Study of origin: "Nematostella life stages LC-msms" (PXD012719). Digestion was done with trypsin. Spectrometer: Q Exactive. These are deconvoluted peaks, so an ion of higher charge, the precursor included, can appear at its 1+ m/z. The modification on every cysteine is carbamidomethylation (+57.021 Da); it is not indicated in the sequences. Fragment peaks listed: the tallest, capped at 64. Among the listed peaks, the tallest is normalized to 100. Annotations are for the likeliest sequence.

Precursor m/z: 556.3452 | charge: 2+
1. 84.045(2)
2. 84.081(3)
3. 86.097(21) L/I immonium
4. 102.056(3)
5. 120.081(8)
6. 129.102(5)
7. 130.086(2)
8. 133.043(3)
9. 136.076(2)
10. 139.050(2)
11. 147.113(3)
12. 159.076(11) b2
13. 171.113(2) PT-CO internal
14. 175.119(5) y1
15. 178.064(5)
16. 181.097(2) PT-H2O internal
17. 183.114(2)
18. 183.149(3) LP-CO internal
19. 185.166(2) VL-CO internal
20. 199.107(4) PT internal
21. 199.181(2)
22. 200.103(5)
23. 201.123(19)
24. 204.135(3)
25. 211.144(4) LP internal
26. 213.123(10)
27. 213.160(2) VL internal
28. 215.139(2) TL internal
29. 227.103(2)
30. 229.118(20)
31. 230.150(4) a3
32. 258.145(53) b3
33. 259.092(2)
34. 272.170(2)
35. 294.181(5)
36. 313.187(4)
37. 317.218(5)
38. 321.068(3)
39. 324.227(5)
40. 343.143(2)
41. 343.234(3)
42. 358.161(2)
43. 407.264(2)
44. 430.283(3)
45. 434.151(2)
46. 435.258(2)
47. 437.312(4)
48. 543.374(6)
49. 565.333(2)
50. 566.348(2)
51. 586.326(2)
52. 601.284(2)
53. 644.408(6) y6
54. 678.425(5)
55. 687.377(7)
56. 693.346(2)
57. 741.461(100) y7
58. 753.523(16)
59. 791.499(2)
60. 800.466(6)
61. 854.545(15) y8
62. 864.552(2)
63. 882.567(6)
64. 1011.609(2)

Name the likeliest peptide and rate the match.
- TGVLPTLAALR | high, 95%